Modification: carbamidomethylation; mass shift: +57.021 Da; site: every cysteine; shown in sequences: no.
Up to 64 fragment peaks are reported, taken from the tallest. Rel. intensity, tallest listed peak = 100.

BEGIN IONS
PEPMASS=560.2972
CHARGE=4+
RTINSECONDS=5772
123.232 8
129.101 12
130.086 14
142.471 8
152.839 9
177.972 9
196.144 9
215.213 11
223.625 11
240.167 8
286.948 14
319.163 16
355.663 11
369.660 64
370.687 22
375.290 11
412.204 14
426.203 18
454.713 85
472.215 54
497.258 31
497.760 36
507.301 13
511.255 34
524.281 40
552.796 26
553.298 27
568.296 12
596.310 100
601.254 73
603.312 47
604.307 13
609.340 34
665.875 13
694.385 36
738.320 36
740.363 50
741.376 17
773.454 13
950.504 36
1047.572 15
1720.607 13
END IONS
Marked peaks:
  319.163 y3 +GDK
  603.312 y6 +ANV
  740.363 y7 +H
  370.687 y7++
  950.504 y9 +PI
  1047.572 y10 +P
  524.281 y10++
  552.796 y11++ +G
  609.340 y12++ +L
  665.875 y13++ +I
  694.385 y14++ +G
  472.215 b4
  601.254 b5 +E
  738.320 b6 +H
  369.660 b6++
  426.203 b7++ +L
  454.713 b8++ +G
  511.255 b9++ +I
  596.310 b11++ +LG
  129.101 y1-H2O
  130.086 y1-NH3
  553.298 y11++ 13C
Candidate peptides:
* RAEDEHLGILGPPIHANVGDK | firm
Precursor mass error: +2.0 ppm
Share of listed intensity explained: 76%
Residues the ladder does not order: R1-D4, P13-I14, A16-V18, G19-K21

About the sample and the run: Cleavage enzyme: trypsin. Data were collected with HCD fragmentation on Orbitrap Fusion.